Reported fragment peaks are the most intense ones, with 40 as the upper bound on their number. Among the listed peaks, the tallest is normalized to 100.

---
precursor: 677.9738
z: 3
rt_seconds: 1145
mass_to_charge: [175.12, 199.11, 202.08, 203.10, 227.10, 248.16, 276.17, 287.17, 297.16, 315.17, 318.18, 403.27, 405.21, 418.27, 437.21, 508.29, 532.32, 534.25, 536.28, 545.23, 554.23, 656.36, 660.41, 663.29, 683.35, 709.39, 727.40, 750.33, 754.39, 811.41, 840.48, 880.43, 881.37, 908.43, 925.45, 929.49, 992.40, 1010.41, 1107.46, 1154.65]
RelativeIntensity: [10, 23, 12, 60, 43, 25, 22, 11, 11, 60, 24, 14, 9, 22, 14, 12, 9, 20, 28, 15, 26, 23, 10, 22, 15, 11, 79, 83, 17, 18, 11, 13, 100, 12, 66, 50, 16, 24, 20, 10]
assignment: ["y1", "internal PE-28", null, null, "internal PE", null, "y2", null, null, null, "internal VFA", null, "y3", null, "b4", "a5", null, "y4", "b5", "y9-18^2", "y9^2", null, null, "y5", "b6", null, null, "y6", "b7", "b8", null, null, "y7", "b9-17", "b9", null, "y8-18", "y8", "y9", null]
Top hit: GIEHVFAGNPEMSEEETR, high
Modifications: none
Chemical formula: C85H130N24O32S
Theoretical neutral mass: 2030.9004 Da
Mass error: -0.4 ppm
Backbone bonds with an ion: 14 of 17
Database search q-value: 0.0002
Protein: Peptidyl-prolyl cis-trans isomerase (VC_0354, Q9KV04)
Residues: 85-102
Protein's organism: Vibrio cholerae
Order not shown by the fragments: G1-H4

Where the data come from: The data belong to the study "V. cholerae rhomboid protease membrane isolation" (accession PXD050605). Sampled organism(s): Vibrio cholerae O1 biovar El Tor str. N16961. Experimental condition: strain: N16961; material: membrane fraction; fraction: gel band 10. Proteins were cut into peptides with trypsin. Run on Orbitrap Fusion Lumos.